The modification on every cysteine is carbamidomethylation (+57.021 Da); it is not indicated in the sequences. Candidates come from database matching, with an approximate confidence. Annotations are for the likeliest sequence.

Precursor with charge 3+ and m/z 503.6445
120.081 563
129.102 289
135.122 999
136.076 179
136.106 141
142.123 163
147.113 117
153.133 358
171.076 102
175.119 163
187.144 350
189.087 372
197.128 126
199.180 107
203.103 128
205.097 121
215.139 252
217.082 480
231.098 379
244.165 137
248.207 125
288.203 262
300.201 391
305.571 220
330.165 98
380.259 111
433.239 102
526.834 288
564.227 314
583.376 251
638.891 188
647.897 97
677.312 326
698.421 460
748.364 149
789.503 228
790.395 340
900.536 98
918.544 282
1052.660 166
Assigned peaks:
153.13 y1 +K[Label:13C(6)]
380.26 y3 +NL
789.50 y7
918.54 y8 +E
1052.66 y9 +K[Label:13C(6)]
526.83 y9²⁺
583.38 y10²⁺ +I
647.90 y11²⁺ +E
698.42 y12²⁺ +T
215.14 b2 +IT
135.12 y1-H2O
136.11 y1-NH3
248.21 y2-H2O
900.54 y8-H2O
638.89 y11-H2O²⁺
197.13 b2-H2O
187.14 a2
120.08 F immonium
Candidate peptides: {"ITEIK[Label:13C(6)]EGAFK[Label:13C(6)]NLK[Label:13C(6)]": "99%"}
Modifications: a heavy SILAC label on K5, a heavy SILAC label on K10 and a heavy SILAC label on K13
Elemental formula: C50[13C]18H115N17O20
Calculated mass: 1507.9108 Da
Intensity explained: 51%
Bonds covered: 8 of 12
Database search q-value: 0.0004
Protein's organism: Mus musculus
Neutral mass: 1507.912 Da

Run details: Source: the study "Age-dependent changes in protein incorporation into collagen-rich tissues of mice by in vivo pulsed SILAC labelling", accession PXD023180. The sample comes from Mus musculus. Sample details: treatment: pulsed SILAC heavy lysine diet. Protease for the digest: trypsin. The peptide ions were fragmented by HCD.